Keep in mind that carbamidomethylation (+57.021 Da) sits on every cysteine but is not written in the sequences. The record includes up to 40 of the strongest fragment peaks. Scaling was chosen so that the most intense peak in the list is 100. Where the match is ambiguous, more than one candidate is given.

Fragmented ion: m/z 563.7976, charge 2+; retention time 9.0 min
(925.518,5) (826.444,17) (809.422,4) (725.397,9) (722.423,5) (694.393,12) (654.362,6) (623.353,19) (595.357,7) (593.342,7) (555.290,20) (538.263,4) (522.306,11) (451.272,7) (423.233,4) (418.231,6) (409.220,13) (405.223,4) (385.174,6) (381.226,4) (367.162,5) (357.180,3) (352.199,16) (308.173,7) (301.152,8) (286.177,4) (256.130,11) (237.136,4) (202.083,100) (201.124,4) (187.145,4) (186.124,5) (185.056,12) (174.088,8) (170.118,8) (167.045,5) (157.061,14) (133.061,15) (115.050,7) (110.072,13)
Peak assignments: y1 +N = 133.061; y3 +K[hydroxyisobutyryl]A = 418.231; y4 +H = 555.290; y5 +V = 654.362; y6 +A = 725.397; y7 +T = 826.444; y8 +V = 925.518; b2 +SN = 202.083; b3 +V = 301.152; y1-H2O = 115.050; y4-NH3 = 538.263; y7-NH3 = 809.422; b2-NH3 = 185.056; b4-NH3 = 385.174; a2 = 174.088; int. VT = 201.124; int. VH = 237.136; int. K[hydroxyisobutyryl]A = 286.177; int. AVH = 308.173; int. HK[hydroxyisobutyryl] = 352.199; int. TAVH = 409.220; int. HK[hydroxyisobutyryl]A = 423.233; int. AVHK[hydroxyisobutyryl] = 522.306; imm H = 110.072
Shortlist:
* SNVTAVHK[hydroxyisobutyryl]AN, 90%
Share of listed intensity explained: 72% | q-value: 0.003 | Protein: Isocitrate dehydrogenase [NAD] subunit alpha, mitochondrial (Idh3a, Q9D6R2) | Position in protein: 193-202 | Termini: one end was not made by the enzyme | Residues the ladder does not order: S1-N2, K8-A9

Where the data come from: Organism of origin: Mus musculus. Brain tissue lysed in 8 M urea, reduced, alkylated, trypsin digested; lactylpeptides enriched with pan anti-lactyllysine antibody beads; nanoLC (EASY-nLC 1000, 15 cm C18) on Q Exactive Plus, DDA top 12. The peptides result from digestion with trypsin. Instrument and fragmentation method: Q Exactive Plus, HCD.